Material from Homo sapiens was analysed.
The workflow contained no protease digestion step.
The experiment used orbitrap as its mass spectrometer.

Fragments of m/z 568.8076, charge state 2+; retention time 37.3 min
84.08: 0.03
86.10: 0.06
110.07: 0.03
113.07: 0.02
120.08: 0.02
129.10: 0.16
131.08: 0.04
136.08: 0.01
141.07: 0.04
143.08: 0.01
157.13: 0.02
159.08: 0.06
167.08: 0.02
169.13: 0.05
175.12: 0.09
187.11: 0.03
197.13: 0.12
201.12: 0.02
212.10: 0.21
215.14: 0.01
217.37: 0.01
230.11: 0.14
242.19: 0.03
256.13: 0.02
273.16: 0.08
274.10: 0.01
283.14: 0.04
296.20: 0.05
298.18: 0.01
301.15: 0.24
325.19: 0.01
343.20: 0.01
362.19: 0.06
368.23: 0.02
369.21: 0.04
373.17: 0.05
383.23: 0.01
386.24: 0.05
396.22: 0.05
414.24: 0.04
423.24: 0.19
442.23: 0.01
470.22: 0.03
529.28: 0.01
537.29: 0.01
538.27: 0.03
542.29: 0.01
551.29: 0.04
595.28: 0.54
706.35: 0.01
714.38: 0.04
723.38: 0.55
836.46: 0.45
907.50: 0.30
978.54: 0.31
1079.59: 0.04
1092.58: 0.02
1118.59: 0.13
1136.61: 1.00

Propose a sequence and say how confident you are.
GTAALKGDFTR
Conf.: confident

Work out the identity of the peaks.
prec = 1136.61, y6 = 723.38, y5 = 595.28, y7 = 836.46, y9 = 978.54, y8 = 907.50, b4 = 301.15, b3-18 = 212.10, y3 = 423.24, b3 = 230.11, y1 = 175.12, a4 = 273.16, immonium L/I = 86.10, b2 = 159.08, y6^2 = 362.19, b5-18 = 396.22, a5 = 386.24, y10 = 1079.59, b2-18 = 141.07, b5 = 414.24, a2 = 131.08, b4-18 = 283.14, b8 = 714.38, y4 = 538.27, immonium K-17 = 84.08, internal-LK = 242.19, immonium F = 120.08, y6-17 = 706.35, internal-AA = 143.08

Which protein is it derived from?
Phosphatidylinositide phosphatase SAC2 (INPP5F, Q9Y2H2), residues 518 to 528.